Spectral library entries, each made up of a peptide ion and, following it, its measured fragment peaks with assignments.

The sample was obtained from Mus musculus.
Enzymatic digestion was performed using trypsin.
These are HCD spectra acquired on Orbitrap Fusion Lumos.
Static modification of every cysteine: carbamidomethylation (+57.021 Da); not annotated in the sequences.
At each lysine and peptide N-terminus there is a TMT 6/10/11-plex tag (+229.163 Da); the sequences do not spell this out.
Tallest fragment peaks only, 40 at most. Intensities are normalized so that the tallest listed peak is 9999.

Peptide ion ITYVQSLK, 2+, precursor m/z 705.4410
230.17	9999 "whole tag"
376.28	4106 "y1"
343.25	2990 "b1"
607.36	2517 "b3"
576.39	2286 "y3"
315.26	2190 "a1"
444.30	2156 "b2"
1254.76	1819
1067.63	1699 "y7"
834.49	1693 "b5"
489.36	1380 "y2"
1252.76	1277
248.18	1247
921.53	1093 "b6"
803.52	1070 "y5"
178.31	1054
136.08	1053 "immonium Y"
1180.72	874
966.58	859 "y6"
175.12	762
159.09	746
687.43	712 "y4-NH3"
265.12	700 "TY internal"
579.37	698 "a3"
473.33	681
878.44	662
273.21	575
201.12	562 "SL internal"
301.21	562
903.52	557 "b6-H2O"
1251.75	555
173.13	518 "SL-CO internal"
1034.61	463 "b7"
173.15	437
686.44	436 "y4-H2O"
400.28	432
178.31	431
1067.55	386
904.46	386
254.15	384
Certainty: almost certain